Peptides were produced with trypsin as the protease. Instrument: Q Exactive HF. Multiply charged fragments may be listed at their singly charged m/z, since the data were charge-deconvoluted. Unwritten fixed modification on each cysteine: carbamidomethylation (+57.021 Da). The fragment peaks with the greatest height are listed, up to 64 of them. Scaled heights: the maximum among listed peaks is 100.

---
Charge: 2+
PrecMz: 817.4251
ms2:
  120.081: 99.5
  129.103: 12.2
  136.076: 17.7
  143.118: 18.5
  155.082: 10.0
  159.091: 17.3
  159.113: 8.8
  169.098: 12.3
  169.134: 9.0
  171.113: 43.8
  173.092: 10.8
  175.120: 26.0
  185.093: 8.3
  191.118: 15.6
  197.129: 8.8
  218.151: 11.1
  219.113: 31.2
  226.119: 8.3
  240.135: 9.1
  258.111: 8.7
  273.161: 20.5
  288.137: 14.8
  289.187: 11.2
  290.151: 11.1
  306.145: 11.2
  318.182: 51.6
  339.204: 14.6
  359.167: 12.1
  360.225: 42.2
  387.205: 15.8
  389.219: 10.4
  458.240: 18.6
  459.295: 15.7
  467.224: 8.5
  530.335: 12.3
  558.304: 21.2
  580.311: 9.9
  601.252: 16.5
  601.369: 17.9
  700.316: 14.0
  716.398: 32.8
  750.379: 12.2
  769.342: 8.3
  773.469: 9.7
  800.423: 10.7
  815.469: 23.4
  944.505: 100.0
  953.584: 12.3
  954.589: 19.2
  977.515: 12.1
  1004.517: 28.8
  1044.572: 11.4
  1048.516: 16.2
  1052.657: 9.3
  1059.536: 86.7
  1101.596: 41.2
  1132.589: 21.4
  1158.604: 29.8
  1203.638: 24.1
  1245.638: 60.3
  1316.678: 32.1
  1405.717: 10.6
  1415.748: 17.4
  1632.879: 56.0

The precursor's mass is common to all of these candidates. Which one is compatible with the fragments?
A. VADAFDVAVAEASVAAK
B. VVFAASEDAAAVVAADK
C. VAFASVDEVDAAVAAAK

C. Count the b and y ions that match: 3 for A, 2 for B and 16 for C.

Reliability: 99%
What each peak is: immonium F at 120.081 | y1-H2O at 129.103 | a2 at 143.118 | b2 at 171.113 | internal-AF-CO at 191.118 | y2 at 218.151 | internal-AF at 219.113 | internal-DAA at 258.111 | internal-FAS-H2O at 288.137 | y3 at 289.187 | internal-AFA at 290.151 | internal-FAS at 306.145 | b3 at 318.182 | y4 at 360.225 | b4 at 389.219 | b5-H2O at 458.240 | y5 at 459.295 | y6 at 530.335 | y7 at 601.369 | y8 at 716.398 | y9 at 815.469 | y10 at 944.505 | y11 at 1059.536 | y12 at 1158.604 | y13 at 1245.638 | y14 at 1316.678